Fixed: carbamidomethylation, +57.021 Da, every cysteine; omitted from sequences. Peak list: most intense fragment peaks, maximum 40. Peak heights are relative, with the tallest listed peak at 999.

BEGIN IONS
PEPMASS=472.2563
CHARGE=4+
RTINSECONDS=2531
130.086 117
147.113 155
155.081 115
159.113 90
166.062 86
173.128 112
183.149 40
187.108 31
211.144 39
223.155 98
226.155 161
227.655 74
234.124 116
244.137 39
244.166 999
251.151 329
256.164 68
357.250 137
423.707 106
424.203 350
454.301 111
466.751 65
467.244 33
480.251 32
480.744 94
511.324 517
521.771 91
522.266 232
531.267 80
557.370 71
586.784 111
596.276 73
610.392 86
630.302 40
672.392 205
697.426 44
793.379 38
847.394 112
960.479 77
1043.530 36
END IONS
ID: RCRLTPLPHEDGPLPK (90%)
Formula: C82H136N26O23S
Mass error: -1.7 ppm
Matched intensity: 47%
Bond coverage: 5 of 15
Taxon: Homo sapiens
Order taken from the database: R1-D11
Peak annotations: 147.113 (y1), 244.166 (y2), 357.250 (y3), 454.301 (y4), 227.655 (y4++), 511.324 (y5), 256.164 (y5++), 130.086 (y1-NH3), 226.155 (y2-H2O), 155.081 (internal GP), 183.149 (internal PL-CO), 211.144 (internal PL)

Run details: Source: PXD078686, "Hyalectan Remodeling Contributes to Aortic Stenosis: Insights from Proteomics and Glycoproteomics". The origin of the sample is Homo sapiens. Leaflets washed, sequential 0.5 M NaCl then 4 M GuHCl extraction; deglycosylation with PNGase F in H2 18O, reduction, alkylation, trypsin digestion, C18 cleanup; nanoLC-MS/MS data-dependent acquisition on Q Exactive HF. Experimental condition: material: aortic valve leaflet; extract: 4 M guanidine hydrochloride extract (core matrisome), deglycosylated. Protease for the digest: trypsin. Fragment spectra were generated by HCD and measured on Q Exactive HF.